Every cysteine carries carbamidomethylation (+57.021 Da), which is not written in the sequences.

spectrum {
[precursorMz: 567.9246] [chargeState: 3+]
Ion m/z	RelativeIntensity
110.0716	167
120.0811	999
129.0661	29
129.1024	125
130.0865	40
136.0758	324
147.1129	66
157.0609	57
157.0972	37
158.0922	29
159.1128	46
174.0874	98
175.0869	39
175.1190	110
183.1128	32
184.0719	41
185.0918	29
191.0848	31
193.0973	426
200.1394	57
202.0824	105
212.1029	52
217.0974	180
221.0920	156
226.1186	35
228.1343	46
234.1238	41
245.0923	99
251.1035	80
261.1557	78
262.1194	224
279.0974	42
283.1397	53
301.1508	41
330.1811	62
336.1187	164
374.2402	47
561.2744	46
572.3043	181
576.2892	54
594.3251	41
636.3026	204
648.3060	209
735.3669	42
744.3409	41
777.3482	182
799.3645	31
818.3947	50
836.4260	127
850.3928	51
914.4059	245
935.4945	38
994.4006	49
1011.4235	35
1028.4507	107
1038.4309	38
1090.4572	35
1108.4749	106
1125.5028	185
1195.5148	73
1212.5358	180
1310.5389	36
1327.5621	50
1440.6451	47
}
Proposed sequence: FNLDSPNHESSNQGR
Est. probability: 0.99
Modified residues: none
Formula: C69H104N24O27
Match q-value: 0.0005
Neutral mass: 1700.752 Da
Assignments:
Imm-F	120.0811
y8	914.4059
b2	262.1194
y6	648.3060
y10	1125.5028
y7	777.3482
y11	1212.5358
Imm-H	110.0716
y1	175.1190
y9	1028.4507
y10-NH3	1108.4749
int. SN	202.0824
b2-NH3	245.0923
int. SN-CO	174.0874
y11-NH3	1195.5148
int. NL-CO	200.1394
int. PN	212.1029
y12	1327.5621
y13	1440.6451
int. NL	228.1343
y5	561.2744
a2	234.1238
int. SN-H2O	184.0719
int. SP-CO	157.0972
y12-NH3	1310.5389
y9-NH3	1011.4235
int. SP	185.0918
y1-NH3	158.0922

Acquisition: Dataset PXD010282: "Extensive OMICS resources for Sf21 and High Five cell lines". The study covers Spodoptera frugiperda and Trichoplusia ni. Recorded for this sample: strain: Sf21; material: cells; extract: tryptic peptides, high pH reversed-phase prefractionated; method: MaxQuant Andromeda peak list, HCD FTMS. Proteins were proteolysed with trypsin. Fragments with a clear isotope pattern were recalculated as singly charged ions.